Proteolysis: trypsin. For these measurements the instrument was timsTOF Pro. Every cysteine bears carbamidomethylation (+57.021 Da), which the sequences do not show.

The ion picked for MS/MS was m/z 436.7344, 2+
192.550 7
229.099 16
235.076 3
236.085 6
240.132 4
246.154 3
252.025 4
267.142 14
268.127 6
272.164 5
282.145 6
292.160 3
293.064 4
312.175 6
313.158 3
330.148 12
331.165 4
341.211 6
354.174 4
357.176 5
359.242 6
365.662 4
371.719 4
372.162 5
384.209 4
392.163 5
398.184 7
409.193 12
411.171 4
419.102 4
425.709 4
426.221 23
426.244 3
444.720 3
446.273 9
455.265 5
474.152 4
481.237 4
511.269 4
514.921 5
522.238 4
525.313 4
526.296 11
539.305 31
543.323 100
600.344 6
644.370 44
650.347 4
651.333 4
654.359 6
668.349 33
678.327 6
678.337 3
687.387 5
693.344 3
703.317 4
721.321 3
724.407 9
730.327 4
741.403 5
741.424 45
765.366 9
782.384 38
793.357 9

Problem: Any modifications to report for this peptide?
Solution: No, none to report.

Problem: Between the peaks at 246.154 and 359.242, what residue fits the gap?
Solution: The residue mass of leucine or isoleucine (L/I) is 113.084, which matches the gap of 113.088.

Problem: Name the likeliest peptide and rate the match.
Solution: MPTPSLAR, confident, 99%

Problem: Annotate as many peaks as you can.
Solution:
  246.15 y(2)
  359.24 y(3)
  446.27 y(4)
  543.32 y(5)
  272.16 y(5)(2+)
  644.37 y(6)
  741.42 y(7)
  229.10 b(2)
  330.15 b(3)
  525.31 y(5)-H2O
  526.30 y(5)-NH3
  724.41 y(7)-NH3
  409.19 b(4)-H2O
Likely co-fragmented peptide: QGVMINELNHR (3+), giving y(2) 312.18, y(3) 426.22, y(4) 539.31, y(5) 668.35, y(6) 782.38